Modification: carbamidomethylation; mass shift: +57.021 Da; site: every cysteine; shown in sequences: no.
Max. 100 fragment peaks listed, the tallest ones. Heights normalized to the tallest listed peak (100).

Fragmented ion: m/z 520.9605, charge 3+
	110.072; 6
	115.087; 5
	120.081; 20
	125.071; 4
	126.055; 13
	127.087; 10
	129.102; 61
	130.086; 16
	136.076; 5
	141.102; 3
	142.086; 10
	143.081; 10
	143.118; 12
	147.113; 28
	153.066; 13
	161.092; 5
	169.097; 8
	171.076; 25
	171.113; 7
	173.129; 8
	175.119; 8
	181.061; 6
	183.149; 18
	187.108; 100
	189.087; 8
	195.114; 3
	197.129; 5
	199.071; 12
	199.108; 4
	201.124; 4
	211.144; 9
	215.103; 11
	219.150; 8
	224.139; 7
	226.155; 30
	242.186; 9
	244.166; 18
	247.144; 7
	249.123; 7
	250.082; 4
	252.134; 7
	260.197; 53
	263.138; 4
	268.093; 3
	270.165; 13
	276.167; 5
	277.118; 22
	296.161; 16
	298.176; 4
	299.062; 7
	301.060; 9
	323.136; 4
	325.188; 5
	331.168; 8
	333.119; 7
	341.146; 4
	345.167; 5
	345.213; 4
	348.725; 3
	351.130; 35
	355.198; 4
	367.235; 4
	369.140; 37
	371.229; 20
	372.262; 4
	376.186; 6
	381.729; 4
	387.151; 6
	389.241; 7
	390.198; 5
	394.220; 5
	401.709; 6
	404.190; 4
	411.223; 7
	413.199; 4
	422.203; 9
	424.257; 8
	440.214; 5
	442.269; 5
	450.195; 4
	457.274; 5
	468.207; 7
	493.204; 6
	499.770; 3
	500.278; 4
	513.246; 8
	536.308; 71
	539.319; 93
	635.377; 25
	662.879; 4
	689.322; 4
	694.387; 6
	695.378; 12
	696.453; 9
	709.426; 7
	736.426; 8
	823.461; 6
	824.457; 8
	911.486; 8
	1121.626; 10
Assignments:
- 187.108: a2
- 539.319: y5
- 129.102: y1-H2O
- 226.155: y2-H2O
- 147.113: y1
- 635.377: y6-NH3
- 244.166: y2
- 296.161: int PPT
- 130.086: y1-NH3
- 270.165: y5(2+)
- 215.103: b2
- 1121.626: y11
- 911.486: y9
- 424.257: y4-H2O
- 824.457: y8
- 709.426: y7
- 442.269: y4
- 298.176: int PIS
- 345.213: y3
Sequences that fit:
#1 DVPKPISN(+0.98)GLPPTPK, 99%
Mods: deamidation on N8 | Molecular formula: C71H117N17O22 | Theoretical neutral mass: 1559.8559 Da | Precursor mass error: +2.4 ppm | Intensity explained: 38% | Source protein: Mitogen-activated protein kinase kinase kinase kinase 3 (MAP4K3, Q8IVH8) | Residues: 527-541 | Species: Homo sapiens | Order not fixed by the main ion series: D1-V2, P3-K4, P5-I6, G9-L10

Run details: Sample: Homo sapiens. Proteins were digested with trypsin. Note that fragmentation was by HCD.